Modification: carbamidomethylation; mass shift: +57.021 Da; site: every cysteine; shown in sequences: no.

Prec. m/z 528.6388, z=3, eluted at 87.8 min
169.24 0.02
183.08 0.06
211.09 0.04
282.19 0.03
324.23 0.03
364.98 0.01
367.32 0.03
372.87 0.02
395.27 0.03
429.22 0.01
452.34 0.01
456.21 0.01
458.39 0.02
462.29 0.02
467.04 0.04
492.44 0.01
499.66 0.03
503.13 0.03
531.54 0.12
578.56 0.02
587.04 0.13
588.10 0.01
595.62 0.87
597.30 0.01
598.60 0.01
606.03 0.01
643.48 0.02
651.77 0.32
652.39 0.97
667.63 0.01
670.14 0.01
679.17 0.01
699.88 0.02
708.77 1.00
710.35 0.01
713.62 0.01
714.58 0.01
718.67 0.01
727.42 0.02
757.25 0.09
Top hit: APLLQGFLGRNLRE
Confidence in the match: confident, 99%
Mods: none; Chemical formula: C71H118N22O19; Mass error: +0.1 ppm; Source protein: S-methyl-5'-thioadenosine phosphorylase (SPAC16C9.02c, Q09816); Precursor neutral mass: 1582.895 Da; Order not fixed by the main ion series: F7-L8, G9-E14
Ions assigned: 372.87 y6++, 503.13 y8++, 531.54 y9++, 595.62 y10++, 651.77 y11++, 708.77 y12++, 757.25 y13++, 282.19 b3, 395.27 b4, 587.04 y10-NH3++, 367.32 a4

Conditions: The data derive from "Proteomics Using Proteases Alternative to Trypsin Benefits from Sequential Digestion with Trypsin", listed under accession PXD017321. The material is from Schizosaccharomyces pombe OY26. Conditions of this sample: strain: oy26; material: whole cell lysate; extract: in-gel digest with GluC. The proteins underwent Glu-C digestion. Spectra were recorded on LTQ Orbitrap Elite using CID fragmentation. Expect fragment mass errors of up to 0.5 m/z.